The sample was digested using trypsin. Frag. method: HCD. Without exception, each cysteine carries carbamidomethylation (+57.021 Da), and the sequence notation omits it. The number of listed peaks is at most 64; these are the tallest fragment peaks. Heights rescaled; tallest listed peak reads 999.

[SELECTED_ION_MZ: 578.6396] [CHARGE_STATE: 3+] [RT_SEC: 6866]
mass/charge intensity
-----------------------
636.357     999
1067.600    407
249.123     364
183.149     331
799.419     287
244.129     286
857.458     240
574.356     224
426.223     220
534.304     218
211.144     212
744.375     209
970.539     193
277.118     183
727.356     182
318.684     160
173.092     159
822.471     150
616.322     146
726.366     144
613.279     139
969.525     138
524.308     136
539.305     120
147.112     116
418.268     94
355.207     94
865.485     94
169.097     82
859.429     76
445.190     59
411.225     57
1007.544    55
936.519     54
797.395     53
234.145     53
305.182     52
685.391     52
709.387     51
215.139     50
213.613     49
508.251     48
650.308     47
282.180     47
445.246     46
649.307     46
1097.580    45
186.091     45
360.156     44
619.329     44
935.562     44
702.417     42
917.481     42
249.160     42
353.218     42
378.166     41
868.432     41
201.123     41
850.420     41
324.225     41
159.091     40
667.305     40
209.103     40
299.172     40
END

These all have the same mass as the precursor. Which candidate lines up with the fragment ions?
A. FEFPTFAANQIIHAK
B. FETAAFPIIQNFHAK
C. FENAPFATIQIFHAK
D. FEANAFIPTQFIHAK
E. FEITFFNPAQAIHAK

B
b and y ions matched to peaks: 3 for A, 11 for B, 3 for C, 3 for D and 3 for E.

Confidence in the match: 99%
Identified fragments:
- y1, 147.112
- y2-NH3, 201.123
- int. TAA, 244.129
- a2, 249.123
- b2, 277.118
- y3, 355.207
- b3-H2O, 360.156
- b3, 378.166
- y9++, 534.304
- y5, 616.322
- b6-H2O, 649.307
- b6, 667.305
- y6-NH3, 727.356
- y6, 744.375
- y7, 857.458
- b8-H2O, 859.429
- y8, 970.539
- y9, 1067.600
Likely co-fragmented peptide: LPLAEIQGLYPIHNR [z=3] - b2 211.144, b3 324.225, b5 524.308, y4 539.305, y5 636.357, y6 799.419, b8 822.471, y8 969.525, y9 1097.580